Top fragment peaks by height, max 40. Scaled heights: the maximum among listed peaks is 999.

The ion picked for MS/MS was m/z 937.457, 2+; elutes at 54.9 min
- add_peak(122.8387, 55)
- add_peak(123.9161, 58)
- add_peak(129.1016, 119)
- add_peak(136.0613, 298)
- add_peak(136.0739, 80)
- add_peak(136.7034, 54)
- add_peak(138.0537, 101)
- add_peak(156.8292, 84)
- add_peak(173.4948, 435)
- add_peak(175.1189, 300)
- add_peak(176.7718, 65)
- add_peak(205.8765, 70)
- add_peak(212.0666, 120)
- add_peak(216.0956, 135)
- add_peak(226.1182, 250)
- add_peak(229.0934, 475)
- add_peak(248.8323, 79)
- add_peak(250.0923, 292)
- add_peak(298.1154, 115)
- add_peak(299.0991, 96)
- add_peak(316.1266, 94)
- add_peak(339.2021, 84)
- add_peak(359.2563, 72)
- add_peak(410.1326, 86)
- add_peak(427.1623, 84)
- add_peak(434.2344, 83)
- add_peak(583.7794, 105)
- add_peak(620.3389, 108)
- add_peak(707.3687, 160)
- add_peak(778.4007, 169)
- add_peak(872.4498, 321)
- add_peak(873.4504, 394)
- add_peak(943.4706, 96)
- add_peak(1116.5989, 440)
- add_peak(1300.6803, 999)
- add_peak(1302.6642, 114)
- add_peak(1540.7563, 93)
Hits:
#1 NNSQEPSPQLASSVASTR at M+1 (good)
Mods: none
Protein: PDZ and LIM domain protein 5 (PDLIM5, Q96HC4)
Position in protein: 307-324
Protein's organism: Homo sapiens
Residues the ladder does not order: Q4-E5, P6-S7, P8-L10, S13-V14, A15-T17
Fragment annotation:
175.12,y1
212.07,b2-NH3
226.12,internal PQ
229.09,b2
298.12,b3-H2O
299.10,b3-NH3
316.13,b3
339.20,internal PQL
427.16,b4-NH3
434.23,y4
620.34,y6
707.37,y7
778.40,y8
1116.60,y11
1300.68,y13
1540.76,y15-NH3

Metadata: This one is from Homo sapiens. Quiescent primary human fibroblasts were switched to isotopically labeled amino acid medium to check that the precursor amino acid pool is fully labeled before the first time point of a protein turnover study. Wild-type cells were collected at several times after the switch to follow the isotopic labeling of peptides. Recorded for this sample: strain: primary fibroblasts; material: cell pellet; genotype: wild type; time: 0 days of labeling; growth state: confluent quiescent. Fragmentation: HCD.